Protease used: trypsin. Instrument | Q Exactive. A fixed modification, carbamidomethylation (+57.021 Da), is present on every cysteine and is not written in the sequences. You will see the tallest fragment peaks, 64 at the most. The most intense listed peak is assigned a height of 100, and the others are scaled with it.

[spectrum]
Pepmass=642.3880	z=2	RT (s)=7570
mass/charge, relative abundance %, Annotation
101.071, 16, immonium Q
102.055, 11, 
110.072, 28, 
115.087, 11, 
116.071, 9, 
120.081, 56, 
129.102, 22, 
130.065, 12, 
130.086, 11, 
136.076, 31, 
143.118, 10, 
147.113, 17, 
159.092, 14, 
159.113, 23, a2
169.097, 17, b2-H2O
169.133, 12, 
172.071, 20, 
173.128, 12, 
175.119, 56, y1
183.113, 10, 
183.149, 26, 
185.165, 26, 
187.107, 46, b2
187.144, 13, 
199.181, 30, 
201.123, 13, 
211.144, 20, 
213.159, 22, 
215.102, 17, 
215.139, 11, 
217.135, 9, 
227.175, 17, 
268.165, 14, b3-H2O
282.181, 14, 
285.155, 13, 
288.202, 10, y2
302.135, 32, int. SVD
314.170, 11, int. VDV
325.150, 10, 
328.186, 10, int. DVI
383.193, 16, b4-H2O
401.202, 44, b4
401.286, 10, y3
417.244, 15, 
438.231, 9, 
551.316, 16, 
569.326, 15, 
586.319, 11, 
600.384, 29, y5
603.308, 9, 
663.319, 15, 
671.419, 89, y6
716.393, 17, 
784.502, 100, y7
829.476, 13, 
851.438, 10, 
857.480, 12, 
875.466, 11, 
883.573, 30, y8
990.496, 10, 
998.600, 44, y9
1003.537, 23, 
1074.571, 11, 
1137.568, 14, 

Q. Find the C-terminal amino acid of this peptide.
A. Arginine (R).

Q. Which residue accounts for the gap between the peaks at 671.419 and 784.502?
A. The two peaks differ by 113.083; this matches leucine or isoleucine (L/I), residue mass 113.084.

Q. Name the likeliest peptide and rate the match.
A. VSVDVIAAQLLR
Estimated confidence: 99%
Next best: -